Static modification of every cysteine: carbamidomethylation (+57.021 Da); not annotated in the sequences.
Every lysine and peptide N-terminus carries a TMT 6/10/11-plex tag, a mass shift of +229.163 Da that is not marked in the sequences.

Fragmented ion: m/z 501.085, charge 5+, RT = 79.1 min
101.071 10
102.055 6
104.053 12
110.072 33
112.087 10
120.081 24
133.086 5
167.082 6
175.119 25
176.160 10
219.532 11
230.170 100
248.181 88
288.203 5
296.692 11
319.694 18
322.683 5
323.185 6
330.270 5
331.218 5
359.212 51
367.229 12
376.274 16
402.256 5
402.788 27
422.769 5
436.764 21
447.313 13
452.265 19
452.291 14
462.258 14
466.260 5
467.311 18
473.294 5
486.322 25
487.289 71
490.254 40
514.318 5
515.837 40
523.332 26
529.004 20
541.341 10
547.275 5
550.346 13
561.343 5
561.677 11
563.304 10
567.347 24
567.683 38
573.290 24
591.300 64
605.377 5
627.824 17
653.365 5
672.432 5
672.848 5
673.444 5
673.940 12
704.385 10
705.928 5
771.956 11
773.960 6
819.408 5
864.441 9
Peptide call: EMTLDQKS(ph)PEKAK
Assignment confidence: 99%
Molecular formula: C95[13C]16H190N21[15N]4O34PS
Cleavages seen: 10 of 12
Order not fixed by the main ion series: Q6-S8
Peak assignments:
mz,ion
376.27,y1
447.31,y2
402.79,y3^2+
467.31,y4^2+
515.84,y5^2+
359.21,b1
490.25,b2
591.30,b3
704.39,b4
819.41,b5
550.35,y6-H3PO4^2+
573.29,b3-H2O
331.22,a1
462.26,a2
563.30,a3
101.07,imm Q
102.06,imm E
104.05,imm M
230.17,whole tag

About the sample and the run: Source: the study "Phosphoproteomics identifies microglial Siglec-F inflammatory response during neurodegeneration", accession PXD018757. Species of origin: Mus musculus. The sample: method: TMT labelled, phosphopeptide enrichment, LC-MS/MS. Protease for the digest: trypsin. How were the ions fragmented? By HCD.